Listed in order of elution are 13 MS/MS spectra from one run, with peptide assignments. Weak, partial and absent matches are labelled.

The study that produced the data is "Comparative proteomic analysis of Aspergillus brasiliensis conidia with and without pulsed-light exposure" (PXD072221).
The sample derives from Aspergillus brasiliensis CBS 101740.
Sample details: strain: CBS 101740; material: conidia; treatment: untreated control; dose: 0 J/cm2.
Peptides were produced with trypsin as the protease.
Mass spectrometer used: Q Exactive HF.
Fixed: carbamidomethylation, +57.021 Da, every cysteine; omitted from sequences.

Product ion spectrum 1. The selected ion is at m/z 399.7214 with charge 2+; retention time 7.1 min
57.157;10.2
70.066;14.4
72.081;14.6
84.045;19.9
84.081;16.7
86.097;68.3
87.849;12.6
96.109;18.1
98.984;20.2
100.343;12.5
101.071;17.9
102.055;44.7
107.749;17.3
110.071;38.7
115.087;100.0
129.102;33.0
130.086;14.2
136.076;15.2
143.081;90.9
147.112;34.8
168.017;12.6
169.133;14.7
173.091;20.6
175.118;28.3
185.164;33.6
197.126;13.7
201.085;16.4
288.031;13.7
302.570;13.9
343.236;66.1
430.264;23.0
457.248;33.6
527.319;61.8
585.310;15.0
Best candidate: AAEPSPVK (90%)
Precursor mass error: -0.1 ppm; Explained intensity: 58%; Source protein: Coronin (ASPBRDRAFT_665186, A0A1L9UYF9); Protein positions: 433-440; Observed mass: 797.428 Da
Annotation:
- y1, 147.112
- y3, 343.236
- y4, 430.264
- y5, 527.319
- b2, 143.081
- y1-H2O, 129.102
- y1-NH3, 130.086
- a2, 115.087
- internal-AE-CO, 173.091
- internal-AE, 201.085
- immonium P, 70.066
- immonium V, 72.081
- immonium E-H2O, 84.045
- immonium K-NH3, 84.081
- immonium E, 102.055

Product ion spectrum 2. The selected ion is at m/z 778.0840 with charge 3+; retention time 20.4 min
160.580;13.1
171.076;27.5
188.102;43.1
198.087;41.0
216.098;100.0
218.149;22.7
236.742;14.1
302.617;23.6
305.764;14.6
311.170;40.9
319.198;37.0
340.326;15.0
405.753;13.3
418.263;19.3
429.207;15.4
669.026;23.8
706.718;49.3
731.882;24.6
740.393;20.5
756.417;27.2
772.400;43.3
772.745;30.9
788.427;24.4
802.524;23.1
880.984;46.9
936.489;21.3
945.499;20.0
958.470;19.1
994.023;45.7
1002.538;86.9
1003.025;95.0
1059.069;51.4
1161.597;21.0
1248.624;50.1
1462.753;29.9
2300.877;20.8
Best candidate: no reliable match
Observed mass: 2331.230 Da

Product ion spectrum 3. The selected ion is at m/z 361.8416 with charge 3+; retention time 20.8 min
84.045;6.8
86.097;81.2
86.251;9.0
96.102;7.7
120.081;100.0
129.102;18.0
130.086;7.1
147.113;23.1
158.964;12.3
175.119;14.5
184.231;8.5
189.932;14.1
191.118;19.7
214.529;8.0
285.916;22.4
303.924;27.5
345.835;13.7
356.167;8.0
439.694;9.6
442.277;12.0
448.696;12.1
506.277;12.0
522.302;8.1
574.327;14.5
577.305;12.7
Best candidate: unknown
Observed mass: 1082.503 Da

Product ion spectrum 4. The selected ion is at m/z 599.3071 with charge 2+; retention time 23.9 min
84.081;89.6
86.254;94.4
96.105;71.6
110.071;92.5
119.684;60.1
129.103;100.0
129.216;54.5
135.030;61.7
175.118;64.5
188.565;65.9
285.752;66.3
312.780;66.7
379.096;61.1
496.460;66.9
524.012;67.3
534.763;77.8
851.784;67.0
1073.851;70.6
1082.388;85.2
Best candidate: unassigned
Observed mass: 1196.600 Da

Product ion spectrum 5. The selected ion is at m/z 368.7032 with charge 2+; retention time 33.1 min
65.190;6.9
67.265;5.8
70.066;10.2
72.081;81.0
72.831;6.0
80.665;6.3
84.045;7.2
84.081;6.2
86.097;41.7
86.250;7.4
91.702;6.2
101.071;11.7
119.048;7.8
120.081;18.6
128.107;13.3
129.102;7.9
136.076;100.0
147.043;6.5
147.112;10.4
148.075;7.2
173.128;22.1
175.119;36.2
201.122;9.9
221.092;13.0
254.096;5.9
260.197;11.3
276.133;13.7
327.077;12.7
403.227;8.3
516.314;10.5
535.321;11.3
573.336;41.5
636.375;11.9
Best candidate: YGQGLAK (25%)
Observed mass: 735.392 Da
Annotation:
- y1, 147.112
- y5, 516.314
- y6, 573.336
- b2, 221.092
- y1-H2O, 129.102
- y2-NH3, 201.122
- immonium Q-NH3, 84.045
- immonium K-NH3, 84.081
- immonium L/I, 86.097
- immonium Q, 101.071
- immonium Y, 136.076

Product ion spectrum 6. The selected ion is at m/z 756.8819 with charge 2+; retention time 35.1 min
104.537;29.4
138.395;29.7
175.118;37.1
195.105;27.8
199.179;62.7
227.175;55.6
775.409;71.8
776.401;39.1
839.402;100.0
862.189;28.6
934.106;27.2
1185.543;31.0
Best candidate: ILTAQM(ox)PM(ox)SYVAR (80%)
Observed mass: 1511.749 Da
Annotation:
- y1, 175.118
- y7, 839.402
- y10, 1185.543
- b2, 227.175
- y7-CH4SO, 775.409
- a2, 199.179

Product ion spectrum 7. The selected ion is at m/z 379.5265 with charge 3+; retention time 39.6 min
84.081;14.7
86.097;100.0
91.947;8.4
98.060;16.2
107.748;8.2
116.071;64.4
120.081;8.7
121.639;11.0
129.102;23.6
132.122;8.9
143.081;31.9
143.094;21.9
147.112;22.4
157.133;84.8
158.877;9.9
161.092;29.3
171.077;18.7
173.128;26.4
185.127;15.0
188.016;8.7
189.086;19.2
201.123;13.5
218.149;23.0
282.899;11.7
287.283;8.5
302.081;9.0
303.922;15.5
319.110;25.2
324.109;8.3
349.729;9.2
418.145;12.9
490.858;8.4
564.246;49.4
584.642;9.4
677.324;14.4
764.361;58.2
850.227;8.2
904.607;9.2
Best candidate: no peptide assigned
Observed mass: 1135.558 Da

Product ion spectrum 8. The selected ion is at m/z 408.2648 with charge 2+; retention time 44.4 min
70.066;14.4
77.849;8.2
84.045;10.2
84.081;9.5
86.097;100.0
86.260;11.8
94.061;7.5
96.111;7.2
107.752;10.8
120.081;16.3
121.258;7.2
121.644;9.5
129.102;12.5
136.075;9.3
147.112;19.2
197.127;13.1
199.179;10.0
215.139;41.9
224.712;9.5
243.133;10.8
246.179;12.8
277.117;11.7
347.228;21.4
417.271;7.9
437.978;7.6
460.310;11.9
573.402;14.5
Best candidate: ELLLTVK (80%); or LELTLVK (10%)
Another sequence also explains some of the peaks.
Observed mass: 814.515 Da
Annotation, taking the likeliest candidate:
- y1, 147.112
- y2, 246.179
- y3, 347.228
- y4, 460.310
- y5, 573.402
- b2, 243.133
- y1-H2O, 129.102
- a2, 215.139
- immonium E-H2O, 84.045
- immonium K-NH3, 84.081
- immonium L/I, 86.097

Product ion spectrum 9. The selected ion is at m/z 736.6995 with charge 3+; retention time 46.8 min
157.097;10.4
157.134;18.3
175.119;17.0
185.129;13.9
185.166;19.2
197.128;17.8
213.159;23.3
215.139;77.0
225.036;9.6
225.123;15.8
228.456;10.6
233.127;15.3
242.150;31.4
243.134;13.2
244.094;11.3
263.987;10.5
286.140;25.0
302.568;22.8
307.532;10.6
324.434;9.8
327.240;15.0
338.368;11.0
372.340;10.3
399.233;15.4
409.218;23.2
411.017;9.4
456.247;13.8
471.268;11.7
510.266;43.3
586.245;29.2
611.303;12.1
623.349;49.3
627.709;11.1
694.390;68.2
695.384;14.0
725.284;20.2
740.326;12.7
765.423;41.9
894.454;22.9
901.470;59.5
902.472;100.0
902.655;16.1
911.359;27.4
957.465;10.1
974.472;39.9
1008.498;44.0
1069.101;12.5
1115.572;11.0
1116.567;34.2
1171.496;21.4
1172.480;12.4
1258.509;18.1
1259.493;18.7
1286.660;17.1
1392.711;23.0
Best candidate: unidentified
Observed mass: 2207.077 Da

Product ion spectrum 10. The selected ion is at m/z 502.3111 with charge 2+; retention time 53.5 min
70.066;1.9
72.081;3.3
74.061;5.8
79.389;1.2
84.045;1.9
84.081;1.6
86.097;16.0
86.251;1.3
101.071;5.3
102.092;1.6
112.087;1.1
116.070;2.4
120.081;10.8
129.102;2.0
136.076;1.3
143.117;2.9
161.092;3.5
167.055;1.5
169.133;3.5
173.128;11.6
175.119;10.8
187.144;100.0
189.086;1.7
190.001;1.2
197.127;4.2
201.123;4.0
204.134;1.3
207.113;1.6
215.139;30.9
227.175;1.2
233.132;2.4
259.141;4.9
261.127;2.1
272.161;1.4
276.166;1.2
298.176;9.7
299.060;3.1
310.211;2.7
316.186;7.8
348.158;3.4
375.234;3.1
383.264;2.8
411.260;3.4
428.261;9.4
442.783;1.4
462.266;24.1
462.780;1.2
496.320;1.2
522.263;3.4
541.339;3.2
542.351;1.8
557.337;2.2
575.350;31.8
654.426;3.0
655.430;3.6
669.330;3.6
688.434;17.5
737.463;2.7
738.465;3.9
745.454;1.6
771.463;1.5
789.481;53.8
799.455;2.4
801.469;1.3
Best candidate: no peptide assigned
Observed mass: 1002.608 Da

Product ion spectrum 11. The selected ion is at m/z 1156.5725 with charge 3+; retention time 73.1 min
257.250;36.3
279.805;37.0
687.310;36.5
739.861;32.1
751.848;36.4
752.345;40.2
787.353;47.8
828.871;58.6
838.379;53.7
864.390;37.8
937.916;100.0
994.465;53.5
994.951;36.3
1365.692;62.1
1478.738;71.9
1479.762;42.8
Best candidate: no peptide assigned
Observed mass: 3466.696 Da

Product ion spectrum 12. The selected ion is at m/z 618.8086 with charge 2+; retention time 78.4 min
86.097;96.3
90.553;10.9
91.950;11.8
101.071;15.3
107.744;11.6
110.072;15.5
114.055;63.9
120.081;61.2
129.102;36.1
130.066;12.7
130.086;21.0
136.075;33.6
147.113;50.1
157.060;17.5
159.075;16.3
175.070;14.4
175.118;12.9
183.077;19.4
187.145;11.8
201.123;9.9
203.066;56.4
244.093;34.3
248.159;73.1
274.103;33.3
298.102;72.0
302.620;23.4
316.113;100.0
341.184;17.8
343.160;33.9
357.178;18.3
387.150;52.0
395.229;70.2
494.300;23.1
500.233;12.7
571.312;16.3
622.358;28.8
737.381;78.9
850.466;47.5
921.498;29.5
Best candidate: unknown
Observed mass: 1235.603 Da

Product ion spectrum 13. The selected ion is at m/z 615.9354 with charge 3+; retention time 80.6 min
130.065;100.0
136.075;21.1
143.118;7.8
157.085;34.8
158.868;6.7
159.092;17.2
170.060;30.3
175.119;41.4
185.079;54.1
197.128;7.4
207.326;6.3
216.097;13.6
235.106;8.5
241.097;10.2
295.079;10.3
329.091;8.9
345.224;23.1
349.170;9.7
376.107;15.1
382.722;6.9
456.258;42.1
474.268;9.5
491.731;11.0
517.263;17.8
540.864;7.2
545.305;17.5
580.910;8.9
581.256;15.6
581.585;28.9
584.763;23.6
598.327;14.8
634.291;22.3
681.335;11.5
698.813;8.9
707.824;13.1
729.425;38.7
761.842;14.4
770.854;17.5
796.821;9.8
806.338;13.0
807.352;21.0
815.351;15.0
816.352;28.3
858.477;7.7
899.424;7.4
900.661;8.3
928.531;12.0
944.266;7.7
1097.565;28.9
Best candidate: not identified
Observed mass: 1844.784 Da